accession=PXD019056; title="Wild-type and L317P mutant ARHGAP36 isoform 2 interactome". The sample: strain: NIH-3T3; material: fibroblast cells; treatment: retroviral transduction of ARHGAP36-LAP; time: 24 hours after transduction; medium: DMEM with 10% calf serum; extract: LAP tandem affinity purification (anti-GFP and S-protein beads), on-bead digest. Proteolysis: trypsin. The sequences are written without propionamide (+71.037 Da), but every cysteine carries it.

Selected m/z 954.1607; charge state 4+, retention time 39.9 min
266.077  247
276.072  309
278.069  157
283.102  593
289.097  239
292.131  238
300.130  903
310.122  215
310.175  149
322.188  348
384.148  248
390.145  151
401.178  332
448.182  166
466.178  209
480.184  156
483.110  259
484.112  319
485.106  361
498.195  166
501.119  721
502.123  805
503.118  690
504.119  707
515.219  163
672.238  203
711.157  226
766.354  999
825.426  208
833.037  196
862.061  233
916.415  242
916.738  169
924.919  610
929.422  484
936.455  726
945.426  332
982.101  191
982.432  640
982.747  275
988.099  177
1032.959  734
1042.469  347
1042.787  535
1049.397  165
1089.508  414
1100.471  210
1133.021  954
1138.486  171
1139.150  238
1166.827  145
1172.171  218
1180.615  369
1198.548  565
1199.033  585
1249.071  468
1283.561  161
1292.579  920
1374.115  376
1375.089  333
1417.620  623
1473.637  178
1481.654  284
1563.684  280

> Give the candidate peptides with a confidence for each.
NGQTNCYQSYSTMSITDCRETGSSKYPNCAYK
P(correct): 99%

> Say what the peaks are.
283.102: b3-NH3, 289.097: internal NC, 292.131: internal YQ, 300.130: b3, 310.175: y2, 384.148: b4-NH3, 390.145: internal TNC, 401.178: b4, 466.178: internal CYQ, 498.195: b5-NH3, 515.219: b5, 672.238: b6-NH3, 766.354: y6, 833.037: y21+++, 862.061: y22+++, 916.415: y23+++, 924.919: y15++, 929.422: y7, 945.426: y24+++, 982.432: y16++, 988.099: y25+++, 1032.959: y17++, 1042.469: y26+++, 1049.397: b9-H2O, 1089.508: y18++, 1100.471: y27+++, 1133.021: y19++, 1138.486: y28+++, 1172.171: y29+++, 1198.548: y20++, 1249.071: y21++, 1283.561: y22-H2O++, 1292.579: y22++, 1374.115: y23++, 1417.620: y24++, 1481.654: y25++

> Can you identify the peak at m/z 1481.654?
It is y25++ at m/z 1481.654: the last 25 residues (QSYSTMSITDCRETGSSKYPNCAYK), charge 2+.